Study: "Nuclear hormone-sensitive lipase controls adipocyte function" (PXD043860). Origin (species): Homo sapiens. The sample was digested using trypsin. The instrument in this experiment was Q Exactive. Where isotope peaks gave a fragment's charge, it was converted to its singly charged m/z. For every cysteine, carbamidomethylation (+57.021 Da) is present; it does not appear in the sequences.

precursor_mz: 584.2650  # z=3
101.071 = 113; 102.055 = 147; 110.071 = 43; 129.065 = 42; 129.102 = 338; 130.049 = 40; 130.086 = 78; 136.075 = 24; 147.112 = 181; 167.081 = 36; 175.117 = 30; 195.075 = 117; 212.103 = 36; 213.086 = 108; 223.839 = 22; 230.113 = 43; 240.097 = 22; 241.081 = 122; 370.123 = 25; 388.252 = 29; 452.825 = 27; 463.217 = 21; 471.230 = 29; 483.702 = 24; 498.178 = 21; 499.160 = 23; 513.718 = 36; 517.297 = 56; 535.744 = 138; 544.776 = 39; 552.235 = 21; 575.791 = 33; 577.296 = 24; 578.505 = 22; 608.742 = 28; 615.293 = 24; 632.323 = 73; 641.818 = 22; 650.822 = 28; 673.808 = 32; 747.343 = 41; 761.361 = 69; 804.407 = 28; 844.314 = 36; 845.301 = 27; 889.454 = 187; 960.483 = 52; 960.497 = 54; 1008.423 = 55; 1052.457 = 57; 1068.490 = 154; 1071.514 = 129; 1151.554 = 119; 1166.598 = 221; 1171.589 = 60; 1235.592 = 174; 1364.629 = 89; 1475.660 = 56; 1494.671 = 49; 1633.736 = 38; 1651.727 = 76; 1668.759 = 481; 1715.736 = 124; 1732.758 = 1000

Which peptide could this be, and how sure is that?
QEEEM[Oxidation]QAKEDELQK, high, 99%

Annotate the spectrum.
y1 +K 147.112
y3 +LQ 388.252
y4 +E 517.297
y5 +D 632.323
y6 +E 761.361
y7 +K 889.454
y8 +A 960.497
y9²⁺ +Q 544.776
y10 +M[Oxidation] 1235.592
y11 +E 1364.629
y12²⁺ +E 747.343
y1-H2O 129.102
y1-NH3 130.086
y5-NH3 615.293
y9-NH3 1071.514
y10-CH4SO 1171.589
y11-H2O²⁺ 673.808
y12-H2O 1475.660
b2-H2O 240.097
b2-NH3 241.081
b3-NH3 370.123
b4-H2O 498.178
b4-NH3 499.160
b7-H2O 844.314
b7-NH3 845.301
b10-H2O²⁺ 608.742
a1 101.071
a2 230.113
immonium E 102.055

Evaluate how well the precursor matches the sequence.
The mass error is +0.3 ppm, as the calculated m/z is 584.2648.

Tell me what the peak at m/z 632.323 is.
That peak, m/z 632.323, is y5: the last 5 residues (DELQK), charge 1+.

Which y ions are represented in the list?
y1, y3, y4, y5, y6, y7, y8, y9, y10, y11 and y12.

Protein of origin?
Myosin-11 (MYH11, P35749), residues 850 to 863.